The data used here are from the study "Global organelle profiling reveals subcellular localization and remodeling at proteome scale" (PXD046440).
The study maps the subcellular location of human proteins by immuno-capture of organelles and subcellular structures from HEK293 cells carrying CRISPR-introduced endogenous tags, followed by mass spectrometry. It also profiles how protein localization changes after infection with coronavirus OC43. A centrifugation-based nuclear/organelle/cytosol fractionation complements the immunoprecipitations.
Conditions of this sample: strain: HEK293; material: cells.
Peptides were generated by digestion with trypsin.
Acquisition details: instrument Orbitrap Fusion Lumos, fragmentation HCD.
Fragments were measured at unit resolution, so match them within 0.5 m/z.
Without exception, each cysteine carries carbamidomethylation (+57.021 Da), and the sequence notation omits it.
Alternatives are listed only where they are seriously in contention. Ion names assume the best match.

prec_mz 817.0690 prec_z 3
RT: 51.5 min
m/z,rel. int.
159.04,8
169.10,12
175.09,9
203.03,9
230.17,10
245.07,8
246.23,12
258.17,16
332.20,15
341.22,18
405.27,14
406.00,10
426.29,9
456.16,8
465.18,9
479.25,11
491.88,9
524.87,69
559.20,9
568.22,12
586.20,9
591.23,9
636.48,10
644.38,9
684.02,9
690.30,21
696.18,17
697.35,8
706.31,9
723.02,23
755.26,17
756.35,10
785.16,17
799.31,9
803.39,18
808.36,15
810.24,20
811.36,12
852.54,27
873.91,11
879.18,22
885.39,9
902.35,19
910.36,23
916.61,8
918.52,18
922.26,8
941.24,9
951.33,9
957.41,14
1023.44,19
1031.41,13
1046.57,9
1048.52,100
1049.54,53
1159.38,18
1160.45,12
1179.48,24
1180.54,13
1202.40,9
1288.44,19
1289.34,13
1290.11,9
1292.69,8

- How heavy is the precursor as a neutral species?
  The value is 2448.185 Da, the product of (m/z − 1.00728) and 3.

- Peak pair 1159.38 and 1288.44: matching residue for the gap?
  The peaks are 129.06 apart, matching glutamate (E) with residue mass 129.04.

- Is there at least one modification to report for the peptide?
  Negative.

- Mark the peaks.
  y(2) +VK	246.23
y(5) +QVL	586.20
y(7) +EH	852.54
y(8) +V	951.33
y(9) +P	1048.52
y(9) 2+	524.87
y(17) 2+	1023.44
b(2) +PC	258.17
b(3) +F	405.27
b(4) +Y	568.22
b(5) +Q	696.18
b(6) +N	810.24
b(7) +F	957.41
b(9) +SD	1159.38
b(10) +E	1288.44
b(13) 2+ +IPV	799.31
y(3)-H2O	341.22
y(6)-NH3	706.31
b(5) isotope	697.35
b(6) isotope	811.36
y(9) isotope	1049.54
b(9) isotope	1160.45
b(10) isotope	1289.34

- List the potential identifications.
  1. PCFYQNFSDEIPVEHQVLVK (0.99)

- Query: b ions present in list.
  b2, b3, b4, b5, b6, b7, b9, b10 and b13.